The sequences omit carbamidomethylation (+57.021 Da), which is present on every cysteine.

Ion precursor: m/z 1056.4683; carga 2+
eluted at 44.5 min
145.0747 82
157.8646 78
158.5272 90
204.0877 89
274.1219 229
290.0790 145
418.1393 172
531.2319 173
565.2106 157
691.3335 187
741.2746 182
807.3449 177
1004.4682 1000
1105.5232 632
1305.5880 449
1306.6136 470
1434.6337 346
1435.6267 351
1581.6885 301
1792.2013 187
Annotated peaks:
ion	m/z
y6	691.3335
y9 +PTD	1004.4682
y10 +T	1105.5232
y12 +AE	1305.5880
y13 +E	1434.6337
y14 +F	1581.6885
b2 +IC	274.1219
b4 +EQ	531.2319
b6 +FE	807.3449
int CE	290.0790
int CEQ	418.1393
int CEQF	565.2106
y13 isotope	1435.6267
Putative IDs:
1) ICEQFEAETPTDSEATQR, 0.90
Modifications: only the fixed ones
Chemical formula: C86H134N24O36S
Calculated mass: 2110.9113 Da
Matched intensity: 79%
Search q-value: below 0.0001
Protein: Peroxisomal biogenesis factor 19 (Pex19, Q8VCI5)
Protein positions: 228-245
Residues whose order the peaks leave open: I1-C2, E3-Q4, A7-E8, P10-D12, S13-R18

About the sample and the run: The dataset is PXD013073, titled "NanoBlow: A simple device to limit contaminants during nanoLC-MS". Sampled organism(s): Mus musculus. Sample conditions: material: brain tryptic digest; dose: 100 ng peptide injected. For digestion, trypsin was used. Instrument used: Q Exactive. Fragmentation used: HCD.